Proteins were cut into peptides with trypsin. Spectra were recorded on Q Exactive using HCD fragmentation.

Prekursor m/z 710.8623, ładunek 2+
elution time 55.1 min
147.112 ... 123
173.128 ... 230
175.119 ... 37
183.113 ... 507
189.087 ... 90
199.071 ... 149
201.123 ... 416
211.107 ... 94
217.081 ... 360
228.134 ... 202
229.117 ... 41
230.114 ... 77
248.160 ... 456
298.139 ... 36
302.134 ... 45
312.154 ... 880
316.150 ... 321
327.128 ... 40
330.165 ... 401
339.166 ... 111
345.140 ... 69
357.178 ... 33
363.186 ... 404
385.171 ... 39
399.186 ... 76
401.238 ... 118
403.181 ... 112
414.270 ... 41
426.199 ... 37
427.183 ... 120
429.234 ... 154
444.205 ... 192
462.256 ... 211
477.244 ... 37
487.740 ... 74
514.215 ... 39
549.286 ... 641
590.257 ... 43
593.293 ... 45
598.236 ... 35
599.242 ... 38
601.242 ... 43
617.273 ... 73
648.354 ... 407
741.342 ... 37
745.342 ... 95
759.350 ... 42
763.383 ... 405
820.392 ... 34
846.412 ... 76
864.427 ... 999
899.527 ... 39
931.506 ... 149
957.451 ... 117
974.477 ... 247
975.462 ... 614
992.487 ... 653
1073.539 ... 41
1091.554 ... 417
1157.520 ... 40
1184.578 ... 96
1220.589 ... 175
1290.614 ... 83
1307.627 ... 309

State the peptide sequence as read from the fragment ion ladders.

Precursor m/z 710.8623, charge 2+, neutral mass 1419.710 Da.

y series read C-terminus first; origin at water plus a proton (19.018):
y1 147.112: +128.094 = K
y2 248.160: +101.048 = T
y3 363.186: +115.026 = D
y4 462.256: +99.070 = V
y5 549.286: +87.030 = S
y6 648.354: +99.068 = V
y7 763.383: +115.029 = D
y8 864.427: +101.044 = T
y9 992.487: +128.060 = Q
y10 1091.554: +99.067 = V
y11 1220.589: +129.035 = E
y12 1307.627: +87.038 = S
Subtracting the last y ion from MH+: 113.09 = L/I

b ladder, read from the N-terminal end, beginning with a proton (1.007):
b2 201.123: +200.116 = perhaps L/I + S, or T + V (order unknown)
b3 330.165: +129.042 = E
b4 429.234: +99.069 = V

This spectrum was matched to ISEVQTDVSVDTK, which has a computed mass of 1419.709 Da. The mass differences alone cannot distinguish L from I.

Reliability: 99%
Fragment ions: 147.112 -> y1; 173.128 -> a2; 183.113 -> b2-H2O; 189.087 -> int(SE-CO); 199.071 -> int(SE-H2O); 201.123 -> b2; 211.107 -> int(EV-H2O); 217.081 -> int(SE); 228.134 -> int(VQ); 229.117 -> int(EV); 230.114 -> int(QT); 248.160 -> y2; 298.139 -> int(SEV-H2O); 302.134 -> int(DVS); 312.154 -> b3-H2O; 316.150 -> int(SEV); 327.128 -> int(QTD-H2O); 330.165 -> b3; 339.166 -> int(EVQ-H2O); 345.140 -> int(QTD); 357.178 -> int(EVQ); 363.186 -> y3; 401.238 -> a4; 403.181 -> int(TDVS); 429.234 -> b4; 444.205 -> int(SEVQ); 462.256 -> y4; 487.740 -> y9-H2O²⁺; 549.286 -> y5; 648.354 -> y6; 763.383 -> y7; 846.412 -> y8-H2O; 864.427 -> y8; 974.477 -> y9-H2O; 975.462 -> y9-NH3; 992.487 -> y9; 1073.539 -> y10-H2O; 1091.554 -> y10; 1220.589 -> y11; 1290.614 -> y12-NH3; 1307.627 -> y12